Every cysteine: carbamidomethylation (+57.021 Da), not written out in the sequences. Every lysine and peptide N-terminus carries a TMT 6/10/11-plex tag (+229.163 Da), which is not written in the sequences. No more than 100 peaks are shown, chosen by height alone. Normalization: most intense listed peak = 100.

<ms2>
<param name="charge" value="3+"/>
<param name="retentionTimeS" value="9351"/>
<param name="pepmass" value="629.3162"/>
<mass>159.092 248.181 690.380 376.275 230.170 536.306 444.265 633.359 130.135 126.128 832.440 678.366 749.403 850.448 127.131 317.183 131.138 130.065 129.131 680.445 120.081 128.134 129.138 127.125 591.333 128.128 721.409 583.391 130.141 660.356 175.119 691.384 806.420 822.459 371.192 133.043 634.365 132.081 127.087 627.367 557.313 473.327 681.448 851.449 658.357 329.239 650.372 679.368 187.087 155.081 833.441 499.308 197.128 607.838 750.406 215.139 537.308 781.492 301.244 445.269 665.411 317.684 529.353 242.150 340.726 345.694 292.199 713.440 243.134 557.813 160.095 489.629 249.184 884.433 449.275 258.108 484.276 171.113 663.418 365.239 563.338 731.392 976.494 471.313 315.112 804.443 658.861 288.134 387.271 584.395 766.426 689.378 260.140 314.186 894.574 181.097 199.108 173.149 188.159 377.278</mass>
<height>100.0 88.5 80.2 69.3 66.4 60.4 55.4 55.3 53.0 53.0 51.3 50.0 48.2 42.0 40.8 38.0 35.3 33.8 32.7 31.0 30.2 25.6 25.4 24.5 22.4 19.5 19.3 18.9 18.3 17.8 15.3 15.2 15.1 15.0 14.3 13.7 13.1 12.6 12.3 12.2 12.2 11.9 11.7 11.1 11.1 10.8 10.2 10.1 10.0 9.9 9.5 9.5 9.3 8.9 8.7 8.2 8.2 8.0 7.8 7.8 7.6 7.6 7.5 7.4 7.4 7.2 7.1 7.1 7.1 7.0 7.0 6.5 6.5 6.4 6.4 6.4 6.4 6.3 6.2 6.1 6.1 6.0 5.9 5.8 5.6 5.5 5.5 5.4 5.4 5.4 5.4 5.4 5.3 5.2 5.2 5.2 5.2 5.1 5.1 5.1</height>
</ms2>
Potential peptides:
1. VDFSATWCGPCK	high, 99%
PTMs: only the fixed ones
Molecular formula: C78[13C]8H130N18[15N]2O23S2
Cleavages seen: 10 of 11
From protein: Thioredoxin (TXN, P10599)
Location: 25-36
Protein's organism: Homo sapiens
Peptide ends: one end was not made by the enzyme
Residues the ladder does not order: W7-C8
Assignments:
120.08  Imm-F
126.13  reporter
127.09  internal-GP-CO
127.13  reporter
127.13  reporter
128.13  reporter
128.13  reporter
129.13  reporter
129.14  reporter
130.14  reporter
130.14  reporter
131.14  reporter
133.04  Imm-C(cam)
155.08  internal-GP
159.09  Imm-W
160.10  Imm-W iso1
230.17  intact tag
260.14  internal-TW-CO
288.13  internal-TW
301.24  a1
315.11  internal-CGP
317.18  y3^2+
317.68  y3^2+ iso1
329.24  b1
345.69  y4^2+
376.28  y1
377.28  y1 iso1
444.27  b2
445.27  b2 iso1
536.31  y2
537.31  y2 iso1
563.34  a3
591.33  b3
633.36  y3
634.37  y3 iso1
650.37  a4
660.36  b4-H2O
678.37  b4
679.37  b4 iso1
690.38  y4
691.38  y4 iso1
721.41  a5
731.39  b5-H2O
749.40  b5
750.41  b5 iso1
822.46  a6
832.44  b6-H2O
833.44  b6-H2O iso1
850.45  b6
851.45  b6 iso1

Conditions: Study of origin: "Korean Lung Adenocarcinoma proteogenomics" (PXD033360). Sample organism: Homo sapiens. The sample: material: lung tissue; clinical group: never-smoker lung adenocarcinoma without EGFR or ALK alteration; extract: tryptic peptides, high-pH reversed-phase fraction, global proteome; fraction: 14. Proteins were subjected to digestion with trypsin. Instrument = Q Exactive; fragmentation = HCD.